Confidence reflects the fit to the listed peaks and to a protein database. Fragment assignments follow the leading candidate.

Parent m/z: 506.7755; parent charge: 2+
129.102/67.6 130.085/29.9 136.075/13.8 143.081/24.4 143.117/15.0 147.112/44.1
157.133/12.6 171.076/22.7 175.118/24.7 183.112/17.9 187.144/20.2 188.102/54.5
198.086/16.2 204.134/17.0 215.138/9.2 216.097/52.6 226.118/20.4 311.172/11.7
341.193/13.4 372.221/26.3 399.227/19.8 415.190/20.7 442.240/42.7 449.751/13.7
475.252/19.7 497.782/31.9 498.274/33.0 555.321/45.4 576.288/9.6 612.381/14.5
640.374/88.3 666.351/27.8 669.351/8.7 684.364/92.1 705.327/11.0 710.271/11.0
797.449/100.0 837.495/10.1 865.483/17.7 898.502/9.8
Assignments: {"147.112": "y1 +K", "341.193": "y2 +H[+57.0215]", "442.240": "y3 +T", "555.321": "y4 +I", "684.364": "y5 +E", "797.449": "y6 +L", "399.227": "y6++", "898.502": "y7 +T", "449.751": "y7++", "216.097": "b2 +NT", "129.102": "y1-H2O", "130.085": "y1-NH3", "666.351": "y5-H2O", "198.086": "b2-H2O", "311.172": "b3-H2O", "188.102": "a2", "187.144": "int. TL-CO", "215.138": "int. TL"}
First choice: NTLEITH[+57.0215]K [likely]
Neutral mass: 1011.536 Da

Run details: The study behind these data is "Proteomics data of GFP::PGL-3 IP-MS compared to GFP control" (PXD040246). Sample species: Caenorhabditis elegans. Conditions of this sample: material: embryos; treatment: heat stress (26 °C); extract: GFP-Trap immunoprecipitation. The protease here was trypsin. The measurements used Orbitrap Exploris 480 as the mass spectrometer and HCD for fragmentation.